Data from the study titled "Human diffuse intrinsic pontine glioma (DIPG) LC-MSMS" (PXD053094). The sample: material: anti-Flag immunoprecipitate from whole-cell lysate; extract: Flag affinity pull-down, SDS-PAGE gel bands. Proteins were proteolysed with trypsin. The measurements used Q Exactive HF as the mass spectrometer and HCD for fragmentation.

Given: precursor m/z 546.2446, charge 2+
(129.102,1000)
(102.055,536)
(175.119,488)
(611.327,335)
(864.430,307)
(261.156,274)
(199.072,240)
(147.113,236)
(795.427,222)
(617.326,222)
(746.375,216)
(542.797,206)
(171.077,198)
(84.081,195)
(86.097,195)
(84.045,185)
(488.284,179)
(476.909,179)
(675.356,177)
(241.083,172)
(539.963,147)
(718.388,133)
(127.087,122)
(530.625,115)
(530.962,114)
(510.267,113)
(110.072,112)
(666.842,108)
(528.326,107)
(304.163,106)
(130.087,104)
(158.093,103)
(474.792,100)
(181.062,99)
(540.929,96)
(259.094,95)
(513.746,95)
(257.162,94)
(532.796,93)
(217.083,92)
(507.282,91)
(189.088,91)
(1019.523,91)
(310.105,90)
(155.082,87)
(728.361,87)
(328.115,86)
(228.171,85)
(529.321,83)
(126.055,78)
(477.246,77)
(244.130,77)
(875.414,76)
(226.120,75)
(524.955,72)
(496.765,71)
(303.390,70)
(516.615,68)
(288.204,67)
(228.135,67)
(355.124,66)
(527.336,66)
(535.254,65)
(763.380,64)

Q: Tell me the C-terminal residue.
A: Residue: lysine (K).

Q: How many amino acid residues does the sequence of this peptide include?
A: Length: 9 residues.

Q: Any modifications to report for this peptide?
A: No, none to report.

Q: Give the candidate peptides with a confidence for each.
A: ESEEENLNK
Match confidence: 99%

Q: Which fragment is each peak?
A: y1-H2O at 129.102, a1 at 102.055, y2 at 261.156, b2-H2O at 199.072, y1 at 147.113, y5 at 617.326, y6 at 746.375, imm. K-NH3 at 84.081, imm. L/I at 86.097, imm. E-H2O at 84.045, y4 at 488.284, y1-NH3 at 130.087, b2 at 217.083, a2 at 189.088, y6-H2O at 728.361, b3-H2O at 328.115, y2-NH3 at 244.130, y7 at 875.414

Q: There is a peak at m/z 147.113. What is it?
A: m/z 147.113 is assigned as y1, that is, the last residue (K), charge 1+.